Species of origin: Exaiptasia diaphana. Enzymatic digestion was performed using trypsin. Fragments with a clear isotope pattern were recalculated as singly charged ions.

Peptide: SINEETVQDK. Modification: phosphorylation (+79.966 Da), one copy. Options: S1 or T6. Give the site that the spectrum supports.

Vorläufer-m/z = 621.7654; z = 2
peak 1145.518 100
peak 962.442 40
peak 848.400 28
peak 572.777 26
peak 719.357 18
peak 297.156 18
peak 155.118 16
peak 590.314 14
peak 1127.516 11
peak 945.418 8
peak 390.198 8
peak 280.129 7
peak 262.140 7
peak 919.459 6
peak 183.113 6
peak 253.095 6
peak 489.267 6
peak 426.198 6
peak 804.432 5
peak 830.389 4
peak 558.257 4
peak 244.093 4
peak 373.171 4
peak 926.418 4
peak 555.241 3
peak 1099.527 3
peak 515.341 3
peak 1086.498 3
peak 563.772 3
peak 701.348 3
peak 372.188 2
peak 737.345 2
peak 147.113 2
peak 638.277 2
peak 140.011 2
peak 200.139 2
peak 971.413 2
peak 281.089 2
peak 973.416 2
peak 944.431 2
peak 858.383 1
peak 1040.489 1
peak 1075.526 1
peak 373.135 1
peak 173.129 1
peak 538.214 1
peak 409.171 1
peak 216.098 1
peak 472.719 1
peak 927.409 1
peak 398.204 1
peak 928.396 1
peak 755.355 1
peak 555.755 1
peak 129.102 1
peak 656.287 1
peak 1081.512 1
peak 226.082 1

Looking at y6 at 719.357, y7 at 848.400 and y8 at 962.442, the match is with S1, not with T6. Site assignment: S1 (S(+79.97)INEETVQDK).

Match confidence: 0.99
Peaks accounted for: 147.113 = y1 | 262.140 = y2 | 390.198 = y3 | 489.267 = y4 | 590.314 = y5 | 719.357 = y6 | 848.400 = y7 | 962.442 = y8 | 1075.526 = y9 | 281.089 = b2 | 129.102 = y1-H2O | 372.188 = y3-H2O | 373.171 = y3-NH3 | 701.348 = y6-H2O | 830.389 = y7-H2O | 944.431 = y8-H2O | 945.418 = y8-NH3 | 472.719 = y8-H2O++ | 183.113 = b2-H3PO4 | 297.156 = b3-H3PO4 | 426.198 = b4-H3PO4 | 555.241 = b5-H3PO4 | 656.287 = b6-H3PO4 | 755.355 = b7-H3PO4 | 140.011 = a1 | 253.095 = a2 | 572.777 = precursor-H3PO4++ | 216.098 = int. NE-CO | 226.082 = int. NE-H2O | 244.093 = int. NE | 373.135 = int. NEE